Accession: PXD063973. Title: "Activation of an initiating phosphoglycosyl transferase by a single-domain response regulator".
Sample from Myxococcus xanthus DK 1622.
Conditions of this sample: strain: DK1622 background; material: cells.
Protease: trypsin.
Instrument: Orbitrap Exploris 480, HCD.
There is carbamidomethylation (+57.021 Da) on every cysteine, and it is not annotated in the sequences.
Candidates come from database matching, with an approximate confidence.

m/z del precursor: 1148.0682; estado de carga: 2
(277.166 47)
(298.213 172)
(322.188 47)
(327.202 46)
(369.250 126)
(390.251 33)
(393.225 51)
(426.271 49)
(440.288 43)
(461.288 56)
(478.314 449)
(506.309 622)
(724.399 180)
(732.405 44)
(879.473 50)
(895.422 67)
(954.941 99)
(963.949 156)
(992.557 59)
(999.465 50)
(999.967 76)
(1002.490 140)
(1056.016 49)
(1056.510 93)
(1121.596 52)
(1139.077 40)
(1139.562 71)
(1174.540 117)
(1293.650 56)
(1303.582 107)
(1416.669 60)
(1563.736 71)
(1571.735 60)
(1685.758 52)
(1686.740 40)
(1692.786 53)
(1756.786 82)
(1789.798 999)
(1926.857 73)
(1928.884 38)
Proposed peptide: AILAHPEFIEGDYDTSFLTR (secure, 99%)
Formula: C105H155N25O33
Precursor error: -0.0 ppm
Share of listed intensity explained: 65%
Bonds covered: 11 of 19
Protein's organism: Myxococcus xanthus
Measured neutral mass: 2294.122 Da
Order taken from the database: A1-I2, G11-D12, Y13-D14, T15-R20
Ions assigned: 724.399 y6, 1002.490 y8, 1174.540 y10, 1303.582 y11, 1416.669 y12, 1563.736 y13, 1692.786 y14, 895.422 y15++, 963.949 y16++, 999.465 y17++, 1056.016 y18++, 298.213 b3, 369.250 b4, 506.309 b5, 732.405 b7, 879.473 b8, 992.557 b9, 1121.596 b10, 1293.650 b12, 1571.735 b14, 954.941 y16-H2O++, 478.314 a5, 1139.562 precursor-NH3++, 322.188 int(LAH), 999.967 y17++ isotope, 1056.510 y18++ isotope